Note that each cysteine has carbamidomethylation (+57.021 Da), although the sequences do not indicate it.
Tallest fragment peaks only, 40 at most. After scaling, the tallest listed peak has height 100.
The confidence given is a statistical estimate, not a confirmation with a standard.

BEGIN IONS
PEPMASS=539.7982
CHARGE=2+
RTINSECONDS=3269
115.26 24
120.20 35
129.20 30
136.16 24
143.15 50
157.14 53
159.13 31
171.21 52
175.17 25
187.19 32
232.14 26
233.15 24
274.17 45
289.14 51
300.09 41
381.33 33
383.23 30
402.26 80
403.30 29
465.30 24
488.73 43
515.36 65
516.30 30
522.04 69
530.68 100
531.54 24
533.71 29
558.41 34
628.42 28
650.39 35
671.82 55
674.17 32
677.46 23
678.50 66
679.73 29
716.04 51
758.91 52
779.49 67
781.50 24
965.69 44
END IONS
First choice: LGETYLLGGR - very strong
Monoisotopic mass: 1077.5819 Da
Precursor neutral mass: 1077.582 Da
Fragment ions:
m/z 530.68: precursor-H2O^2
m/z 402.26: y4
m/z 779.49: y7
m/z 678.50: y6
m/z 515.36: y5
m/z 157.14: y1-H2O
m/z 171.21: b2
m/z 289.14: y3
m/z 143.15: a2
m/z 965.69: y9
m/z 300.09: b3
m/z 516.30: y5 M+1
m/z 383.23: b4-H2O
m/z 403.30: y4 M+1
m/z 232.14: y2
m/z 175.17: y1
m/z 136.16: imm. Y
m/z 677.46: b6

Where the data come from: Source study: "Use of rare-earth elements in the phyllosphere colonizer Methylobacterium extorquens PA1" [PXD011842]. Derived from Methylorubrum extorquens PA1. The proteins were cleaved with trypsin. How were the spectra acquired? On Orbitrap Fusion, using HCD. Low-resolution MS/MS; allow 0.5 m/z on fragment masses.